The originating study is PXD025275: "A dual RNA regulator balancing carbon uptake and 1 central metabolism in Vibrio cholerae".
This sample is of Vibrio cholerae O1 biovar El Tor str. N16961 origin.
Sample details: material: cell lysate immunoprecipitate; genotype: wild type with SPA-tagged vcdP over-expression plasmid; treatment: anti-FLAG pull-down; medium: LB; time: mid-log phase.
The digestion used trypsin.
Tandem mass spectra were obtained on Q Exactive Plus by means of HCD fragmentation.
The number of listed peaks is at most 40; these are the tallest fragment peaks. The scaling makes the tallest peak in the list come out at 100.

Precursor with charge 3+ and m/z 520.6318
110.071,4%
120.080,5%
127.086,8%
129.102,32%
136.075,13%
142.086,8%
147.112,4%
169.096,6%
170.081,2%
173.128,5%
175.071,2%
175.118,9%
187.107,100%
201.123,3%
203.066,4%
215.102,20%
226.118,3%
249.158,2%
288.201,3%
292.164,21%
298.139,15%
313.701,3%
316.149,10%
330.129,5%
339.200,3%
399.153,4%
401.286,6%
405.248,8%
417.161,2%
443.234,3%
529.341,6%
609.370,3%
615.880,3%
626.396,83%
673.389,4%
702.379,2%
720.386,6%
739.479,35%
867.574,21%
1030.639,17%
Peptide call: DVDSIYKIPQLIR, probability 0.99
Modified residues: none
Formula: C71H118N18O21
Monoisotopic mass: 1558.8719 Da
Mass error: +1.1 ppm
Share of listed intensity explained: 83%
Backbone bonds with an ion: 11 of 12
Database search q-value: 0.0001
Protein match: CTP synthase (pyrG, Q9KPC4)
Location: 240-252
Precursor neutral mass: 1558.874 Da
Residues the ladder does not order: D1-V2
Peaks accounted for:
- a2+, 187.107
- y5+, 626.396
- y6+, 739.479
- y7+, 867.574
- int. YK, 292.164
- b2+, 215.102
- y8+, 1030.639
- int. DSI-H2O, 298.139
- immonium Y, 136.075
- int. DSI, 316.149
- y1+, 175.118
- int. IYK, 405.248
- y4+, 529.341
- y3+, 401.286
- int. SI-CO, 173.128
- b3+, 330.129
- int. DS, 203.066
- y11++, 673.389
- b4-H2O+, 399.153
- y5++, 313.701
- y5-NH3+, 609.370
- int. IPQ, 339.200
- y10++, 615.880
- int. SI, 201.123
- y2+, 288.201
- int. PQ, 226.118
- b4+, 417.161
- int. DS-CO, 175.071